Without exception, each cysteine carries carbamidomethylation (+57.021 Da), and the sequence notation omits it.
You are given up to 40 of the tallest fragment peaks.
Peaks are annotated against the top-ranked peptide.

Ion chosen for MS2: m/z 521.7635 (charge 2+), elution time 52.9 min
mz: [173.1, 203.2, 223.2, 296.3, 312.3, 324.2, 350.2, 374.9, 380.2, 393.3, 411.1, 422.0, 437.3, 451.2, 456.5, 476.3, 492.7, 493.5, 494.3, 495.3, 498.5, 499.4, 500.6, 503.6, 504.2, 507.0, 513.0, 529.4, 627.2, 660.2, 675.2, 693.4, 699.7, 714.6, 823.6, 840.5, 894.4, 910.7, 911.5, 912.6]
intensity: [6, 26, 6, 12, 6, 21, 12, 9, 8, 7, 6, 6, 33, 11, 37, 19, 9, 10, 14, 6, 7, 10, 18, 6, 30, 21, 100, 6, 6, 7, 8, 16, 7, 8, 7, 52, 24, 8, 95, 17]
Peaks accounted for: y2 +AL = 203.2 | y3 +F = 350.2 | y6 +SNY = 714.6 | b7 = 693.4 | b8 +F = 840.5 | b9 +A = 911.5 | b4-NH3 = 312.3 | b9-NH3 = 894.4 | a2 = 173.1 | precursor-H2O²⁺ = 513.0 | b9 iso1 = 912.6
Proposed peptide: SLGASNYFAL [firm]
Chemical formula: C48H71N11O15
Calculated monoisotopic mass: 1041.5131 Da
Bond coverage: 4 of 9
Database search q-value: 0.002
Cleavage: one end was not made by the enzyme
Order not shown by the fragments: S1-A4, S5-Y7

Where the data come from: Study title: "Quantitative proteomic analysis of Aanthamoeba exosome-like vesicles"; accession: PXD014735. organism=Acanthamoeba castellanii. Conditions of this sample: strain: ATCC 30010; material: extracellular vesicles from culture supernatant; medium: PYG medium (proteose peptone yeast extract glucose); extract: exosome-like vesicle protein, trypsin digest, desalted. Protein digestion was performed with trypsin. For these measurements the instrument was LTQ Orbitrap and fragmentation was done by CID. Fragment m/z values are accurate only to about 0.5.